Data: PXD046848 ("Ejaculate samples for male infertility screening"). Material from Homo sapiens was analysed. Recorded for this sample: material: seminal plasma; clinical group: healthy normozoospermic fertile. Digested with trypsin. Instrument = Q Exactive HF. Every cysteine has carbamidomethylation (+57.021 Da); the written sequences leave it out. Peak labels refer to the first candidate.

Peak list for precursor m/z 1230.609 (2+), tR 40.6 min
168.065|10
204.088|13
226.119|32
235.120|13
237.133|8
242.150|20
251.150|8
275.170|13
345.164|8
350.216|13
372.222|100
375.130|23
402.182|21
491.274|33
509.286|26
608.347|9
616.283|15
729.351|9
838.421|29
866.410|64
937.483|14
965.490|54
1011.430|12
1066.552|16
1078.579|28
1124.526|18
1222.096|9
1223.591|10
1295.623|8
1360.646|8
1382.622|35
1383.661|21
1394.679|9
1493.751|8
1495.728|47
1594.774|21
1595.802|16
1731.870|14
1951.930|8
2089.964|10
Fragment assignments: 275.17 [y2 +QK], 372.22 [y3 +P], 509.29 [y4 +H], 608.35 [y5 +V], 1066.55 [y9], 1295.62 [y11 +ND], 1382.62 [y12 +S], 1495.73 [y13 +I], 1594.77 [y14 +V], 1731.87 [y15 +H], 242.15 [b2 +LQ], 402.18 [b3 +C], 616.28 [b5 +VD], 729.35 [b6 +L], 866.41 [b7 +H], 965.49 [b8 +V], 1078.58 [b9 +I], 1394.68 [b12 +SND], 1493.75 [b13 +V], 1951.93 [b17], 491.27 [y4-H2O], 838.42 [a7], 1222.10 [p-NH3++], 226.12 [internal PQ], 235.12 [internal HP], 237.13 [internal HV], 251.15 [internal LH], 350.22 [internal LHV]
Candidate peptides:
  LQCVDLHVISNDVCAQVHPQK: near certain, 99%
Mods: only the fixed ones
Elemental formula: C104H170N32O33S2
Calculated monoisotopic mass: 2459.2049 Da
Explained intensity: 80%
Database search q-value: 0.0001
Protein match: Prostate-specific antigen (KLK3, P07288)
Protein positions: 171-191
Measured neutral mass: 2459.203 Da
Stretches of unproven order: L1-Q2, V4-D5, N11-D12, C14-Q16, Q20-K21